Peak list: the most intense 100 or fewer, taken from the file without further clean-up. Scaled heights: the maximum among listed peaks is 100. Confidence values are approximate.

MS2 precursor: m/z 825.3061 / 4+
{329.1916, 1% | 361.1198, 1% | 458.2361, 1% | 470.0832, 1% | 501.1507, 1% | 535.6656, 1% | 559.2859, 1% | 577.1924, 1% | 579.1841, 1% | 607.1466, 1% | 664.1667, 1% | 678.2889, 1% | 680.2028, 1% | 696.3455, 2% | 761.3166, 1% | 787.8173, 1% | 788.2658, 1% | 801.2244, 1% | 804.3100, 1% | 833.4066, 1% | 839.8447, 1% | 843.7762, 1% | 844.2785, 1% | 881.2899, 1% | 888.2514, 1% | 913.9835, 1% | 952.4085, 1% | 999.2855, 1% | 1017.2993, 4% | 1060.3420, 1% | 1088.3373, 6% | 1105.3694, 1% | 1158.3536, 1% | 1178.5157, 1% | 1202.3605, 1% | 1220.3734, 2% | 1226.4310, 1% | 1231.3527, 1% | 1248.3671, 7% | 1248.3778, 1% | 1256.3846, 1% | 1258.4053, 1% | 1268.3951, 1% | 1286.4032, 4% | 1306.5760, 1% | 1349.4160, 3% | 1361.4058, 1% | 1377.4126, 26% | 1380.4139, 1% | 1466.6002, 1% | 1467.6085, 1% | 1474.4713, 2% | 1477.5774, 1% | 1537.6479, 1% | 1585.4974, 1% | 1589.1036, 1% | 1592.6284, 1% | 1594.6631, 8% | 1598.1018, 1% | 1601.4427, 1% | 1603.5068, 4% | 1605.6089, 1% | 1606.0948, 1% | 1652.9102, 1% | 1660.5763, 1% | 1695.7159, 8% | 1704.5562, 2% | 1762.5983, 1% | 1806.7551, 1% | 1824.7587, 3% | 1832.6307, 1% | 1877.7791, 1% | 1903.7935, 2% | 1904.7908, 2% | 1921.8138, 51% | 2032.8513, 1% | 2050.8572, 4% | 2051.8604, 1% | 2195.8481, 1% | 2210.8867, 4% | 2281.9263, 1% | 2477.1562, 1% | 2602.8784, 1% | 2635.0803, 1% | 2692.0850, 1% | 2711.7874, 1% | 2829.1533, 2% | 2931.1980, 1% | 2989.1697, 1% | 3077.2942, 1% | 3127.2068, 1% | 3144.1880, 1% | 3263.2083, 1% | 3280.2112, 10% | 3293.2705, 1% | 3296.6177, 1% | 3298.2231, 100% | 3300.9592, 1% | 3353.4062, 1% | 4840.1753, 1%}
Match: C[Cysteinyl]SC[Carbamidomethyl]HGHSEAC[Carbamidomethyl]EPETGAC[Carbamidomethyl]QGC[Carbamidomethyl]QHHTEGPR
Match probability: 0.35
Assignments:
mz,ion
329.1916,y(3)
361.1198,internal EAC[Carbamidomethyl]
458.2361,y(4)
470.0832,b(3)
535.6656,b(9)-H2O(2+)
559.2859,y(5)
607.1466,b(4)
664.1667,b(5)
680.2028,b(11)-H2O(2+)
696.3455,y(6)
761.3166,y(20)(3+)
801.2244,b(6)
833.4066,y(7)
839.8447,y(15)-NH3(2+)
843.7762,b(14)-H2O(2+)
844.2785,b(14)-H2O(2+) M+1
881.2899,b(15)(2+)
888.2514,b(7)
913.9835,b(23)(3+)
952.4085,y(17)-H2O(2+)
999.2855,b(8)-H2O
1017.2993,b(8)
1060.3420,a(9)
1088.3373,b(9)
1178.5157,y(10)
1220.3734,a(10)
1248.3671,b(10)
1306.5760,y(11)
1349.4160,a(11)
1377.4126,b(11)
1466.6002,y(12)
1474.4713,b(12)
1537.6479,y(13)
1585.4974,b(13)-H2O
1594.6631,y(14)
1603.5068,b(13)
1695.7159,y(15)
1704.5562,b(14)
1806.7551,y(16)-H2O
1824.7587,y(16)
1832.6307,b(16)
1903.7935,y(17)-H2O
1904.7908,y(17)-H2O M+1
1921.8138,y(17)
2032.8513,y(18)-H2O
2050.8572,y(18)
2051.8604,y(18) M+1
2210.8867,y(19)
2281.9263,y(20)
2602.8784,b(22)
2635.0803,y(23)
2692.0850,y(24)
2829.1533,y(25)
2989.1697,y(26)
3298.2231,precursor

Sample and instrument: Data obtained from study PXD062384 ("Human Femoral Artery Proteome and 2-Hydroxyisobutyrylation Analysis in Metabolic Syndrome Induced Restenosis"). The sample is from Homo sapiens. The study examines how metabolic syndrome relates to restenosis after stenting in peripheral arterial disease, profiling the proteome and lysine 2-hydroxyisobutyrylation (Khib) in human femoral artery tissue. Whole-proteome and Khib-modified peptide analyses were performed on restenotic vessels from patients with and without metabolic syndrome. The digesting enzyme was trypsin. Which instrument? timsTOF Pro. The peak lists were processed by MaxQuant, which moves fragments of known charge to their 1+ m/z.